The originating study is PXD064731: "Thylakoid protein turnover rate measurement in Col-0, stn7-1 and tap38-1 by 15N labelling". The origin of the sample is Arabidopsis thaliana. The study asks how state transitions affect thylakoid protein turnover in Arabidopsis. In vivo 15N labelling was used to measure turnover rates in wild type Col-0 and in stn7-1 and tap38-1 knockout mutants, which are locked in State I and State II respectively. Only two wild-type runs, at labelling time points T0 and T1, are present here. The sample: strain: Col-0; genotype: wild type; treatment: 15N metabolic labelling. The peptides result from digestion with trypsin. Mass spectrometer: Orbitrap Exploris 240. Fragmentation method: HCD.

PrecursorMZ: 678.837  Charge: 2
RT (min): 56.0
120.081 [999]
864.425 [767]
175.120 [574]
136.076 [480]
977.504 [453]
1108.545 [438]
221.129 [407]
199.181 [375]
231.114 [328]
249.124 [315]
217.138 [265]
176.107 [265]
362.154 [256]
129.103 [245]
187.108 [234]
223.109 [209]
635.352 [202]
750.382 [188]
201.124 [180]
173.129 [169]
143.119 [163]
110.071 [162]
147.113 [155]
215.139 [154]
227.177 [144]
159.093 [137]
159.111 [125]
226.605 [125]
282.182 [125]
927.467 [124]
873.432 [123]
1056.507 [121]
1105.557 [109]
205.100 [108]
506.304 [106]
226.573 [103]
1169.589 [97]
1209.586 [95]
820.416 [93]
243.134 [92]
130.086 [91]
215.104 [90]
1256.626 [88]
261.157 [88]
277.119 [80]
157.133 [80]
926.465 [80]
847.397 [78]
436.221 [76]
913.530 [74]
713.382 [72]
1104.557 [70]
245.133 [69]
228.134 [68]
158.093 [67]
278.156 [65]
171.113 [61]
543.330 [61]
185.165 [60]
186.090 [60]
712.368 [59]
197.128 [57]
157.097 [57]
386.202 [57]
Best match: FTMINDEFALR (prob. 0.99)
Monoisotopic mass: 1355.6544 Da; Intensity explained: 50%; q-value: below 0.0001; Precursor neutral mass: 1355.659 Da; Order not fixed by the main ion series: F8-L10
Annotation: 120.081 [imm. F] | 158.093 [y1-NH3] | 175.120 [y1] | 217.138 [int(MI-CO)] | 221.129 [a2] | 228.134 [int(IN)] | 231.114 [b2-H2O] | 245.133 [int(MI)] | 249.124 [b2] | 277.119 [int(EF)] | 362.154 [b3-H2O] | 506.304 [y4] | 635.352 [y5] | 750.382 [y6] | 847.397 [y7-NH3] | 864.425 [y7] | 977.504 [y8] | 1108.545 [y9] | 1209.586 [y10]